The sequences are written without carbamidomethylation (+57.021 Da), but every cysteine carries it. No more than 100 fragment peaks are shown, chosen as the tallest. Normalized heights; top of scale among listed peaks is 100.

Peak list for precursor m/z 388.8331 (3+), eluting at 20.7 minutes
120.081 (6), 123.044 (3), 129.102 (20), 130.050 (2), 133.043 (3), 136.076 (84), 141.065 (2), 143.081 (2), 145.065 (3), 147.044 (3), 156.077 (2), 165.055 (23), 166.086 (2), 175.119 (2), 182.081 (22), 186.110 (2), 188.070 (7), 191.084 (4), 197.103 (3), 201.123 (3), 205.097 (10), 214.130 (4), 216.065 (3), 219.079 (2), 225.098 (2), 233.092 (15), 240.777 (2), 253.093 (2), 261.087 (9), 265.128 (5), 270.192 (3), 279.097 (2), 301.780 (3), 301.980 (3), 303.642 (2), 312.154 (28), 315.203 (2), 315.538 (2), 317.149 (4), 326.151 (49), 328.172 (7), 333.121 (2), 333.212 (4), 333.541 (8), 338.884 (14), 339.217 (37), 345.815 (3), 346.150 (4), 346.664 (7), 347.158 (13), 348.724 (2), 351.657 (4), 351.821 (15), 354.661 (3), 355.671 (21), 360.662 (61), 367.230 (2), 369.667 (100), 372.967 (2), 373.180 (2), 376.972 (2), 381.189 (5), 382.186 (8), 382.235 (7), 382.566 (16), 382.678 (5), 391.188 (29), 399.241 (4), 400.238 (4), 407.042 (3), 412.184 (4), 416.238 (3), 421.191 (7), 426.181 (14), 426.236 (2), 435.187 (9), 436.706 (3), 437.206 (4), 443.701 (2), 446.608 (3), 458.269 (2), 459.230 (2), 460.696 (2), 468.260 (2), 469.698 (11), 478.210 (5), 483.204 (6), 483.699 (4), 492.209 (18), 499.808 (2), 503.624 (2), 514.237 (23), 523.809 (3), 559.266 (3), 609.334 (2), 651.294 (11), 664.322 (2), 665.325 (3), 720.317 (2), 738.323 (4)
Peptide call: GRNADHSMNY
How sure: almost certain
Formula: C46H69N17O17S
Calculated monoisotopic mass: 1163.4778 Da
Precursor error: -0.3 ppm
Cleavages seen: 7 of 9
Measured neutral mass: 1163.477 Da
Order taken from the database: G1-R2, A4-D5
Peak identities:
b(7)²⁺ 369.667
Y immonium 136.076
b(7)-H2O²⁺ 360.662
b(6)²⁺ 326.151
b(5) 514.237
y(1) 182.081
b(9)²⁺ 492.209
b(8)-H2O²⁺ 426.181
b(6) 651.294
b(8)²⁺ 435.187
b(4)-NH3 382.186
b(3) 328.172
b(9)-H2O²⁺ 483.204
internal-SM-CO 191.084
b(9)-NH3²⁺ 483.699
b(6)-H2O²⁺ 317.149
b(7) 738.323
b(2) 214.130
b(2)-NH3 197.103
internal-SM 219.079
b(7)-H2O 720.317
b(3)-NH3²⁺ 156.077
y(2)-NH3 279.097
internal-HS 225.098
internal-DH 253.093
internal-SMN 333.121

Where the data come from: The specimen is from Homo sapiens. The sample: strain: HEK 293T; extract: chymotrypsin digest. The protein sample was treated with chymotrypsin for digestion. Acquisition: HCD on Q Exactive.